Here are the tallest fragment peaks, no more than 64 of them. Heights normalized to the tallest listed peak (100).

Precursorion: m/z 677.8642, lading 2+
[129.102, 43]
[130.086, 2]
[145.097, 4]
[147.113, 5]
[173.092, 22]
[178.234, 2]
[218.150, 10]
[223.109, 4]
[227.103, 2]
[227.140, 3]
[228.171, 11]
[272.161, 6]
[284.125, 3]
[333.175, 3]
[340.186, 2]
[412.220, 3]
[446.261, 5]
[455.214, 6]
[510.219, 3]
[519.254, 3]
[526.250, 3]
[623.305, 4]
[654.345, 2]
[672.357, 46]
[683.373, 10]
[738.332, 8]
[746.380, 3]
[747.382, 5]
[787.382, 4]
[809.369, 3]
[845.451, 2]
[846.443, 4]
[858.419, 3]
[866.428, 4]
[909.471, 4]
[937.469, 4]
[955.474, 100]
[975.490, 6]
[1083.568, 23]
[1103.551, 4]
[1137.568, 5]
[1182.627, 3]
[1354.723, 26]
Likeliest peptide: TAVKPADPELDAK
Conf.: 99%
Mods: none
Formula: C59H99N15O21
Mass error: -0.1 ppm
Bonds covered: 10 of 12
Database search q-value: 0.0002
Protein match: Dynactin subunit 2 isoform X1 (LOC113502115, A0A7E5WGN2)
Location: 266-278
Measured neutral mass: 1353.714 Da
Order taken from the database: T1-A2, P8-E9
Marked peaks: y1 147.11, y2 218.15, y3 333.18, y4 446.26, y6 672.36, y7 787.38, y8 858.42, y9 955.47, y10 1083.57, y11 1182.63, b2 173.09, b3 272.16, b7 683.37, b9 909.47, y1-H2O 129.10, y1-NH3 130.09, y6-H2O 654.35, y9-H2O 937.47, a2 145.10, parent 1354.72, int. PE 227.10, int. VK 228.17, int. PAD 284.13, int. PEL 340.19, int. KPAD 412.22, int. DPEL 455.21, int. PADPE 510.22, int. PELDA 526.25, int. PADPEL 623.31

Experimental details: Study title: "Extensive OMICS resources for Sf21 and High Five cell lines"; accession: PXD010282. Species in the dataset: Spodoptera frugiperda and Trichoplusia ni. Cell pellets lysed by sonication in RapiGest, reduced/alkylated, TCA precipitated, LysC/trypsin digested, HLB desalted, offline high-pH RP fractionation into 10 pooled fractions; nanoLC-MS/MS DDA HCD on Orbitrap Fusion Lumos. Recorded for this sample: strain: High Five; material: cells; extract: tryptic peptides, high pH reversed-phase prefractionated; method: MaxQuant Andromeda peak list, HCD FTMS. Cleaved with trypsin. Where isotope peaks gave a fragment's charge, it was converted to its singly charged m/z.